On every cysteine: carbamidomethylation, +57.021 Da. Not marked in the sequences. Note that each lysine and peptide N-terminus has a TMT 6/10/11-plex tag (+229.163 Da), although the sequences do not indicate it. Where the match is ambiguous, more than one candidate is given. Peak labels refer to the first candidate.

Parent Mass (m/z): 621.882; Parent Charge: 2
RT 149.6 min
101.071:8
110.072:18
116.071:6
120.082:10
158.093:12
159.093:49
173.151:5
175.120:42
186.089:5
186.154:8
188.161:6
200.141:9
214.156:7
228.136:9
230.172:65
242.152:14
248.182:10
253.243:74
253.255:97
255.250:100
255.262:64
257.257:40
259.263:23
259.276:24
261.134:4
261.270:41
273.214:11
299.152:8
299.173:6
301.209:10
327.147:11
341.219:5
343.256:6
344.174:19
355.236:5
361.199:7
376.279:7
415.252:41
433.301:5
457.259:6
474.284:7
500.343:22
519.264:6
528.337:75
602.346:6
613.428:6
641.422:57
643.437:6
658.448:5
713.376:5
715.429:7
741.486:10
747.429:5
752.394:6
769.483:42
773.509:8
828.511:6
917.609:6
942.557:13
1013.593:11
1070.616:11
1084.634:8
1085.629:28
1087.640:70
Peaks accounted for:
175.12: y1
361.20: y2
474.28: y3
602.35: y4
715.43: y5
828.51: y6
942.56: y7
301.21: b1
415.25: b2
528.34: b3
641.42: b4
769.48: b5
158.09: y1-NH3
344.17: y2-NH3
457.26: y3-NH3
273.21: a1
500.34: a3
613.43: a4
741.49: a5
341.22: internal NLL
355.24: internal LLQ
101.07: imm Q
159.09: imm W
230.17: cleaved tag
Ranking:
#1 ANLLQLWR - 0.99
Modifications: only the fixed ones; Chemical formula: C55[13C]4H96N15[15N]O13; Monoisotopic mass: 1241.7447 Da; Share of listed intensity explained: 40%; Bond coverage: 7 of 7; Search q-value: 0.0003; Source protein: Glycine--tRNA ligase (MGAL_10B063688, A0A8B6D126); Position in protein: 161-168; Protein's organism: Mytilus galloprovincialis; Neutral mass: 1241.749 Da

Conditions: Material from Mytilus galloprovincialis was analysed. Experimental condition: material: oocytes; multiplexed conditions: seawater control, DMSO 1.5 M, ethylene glycol 1.5 M, each cryoprotectant with flash freezing or monitored slow freezing; fraction: 8. The proteins underwent trypsin digestion. The instrument used was LTQ Orbitrap Elite.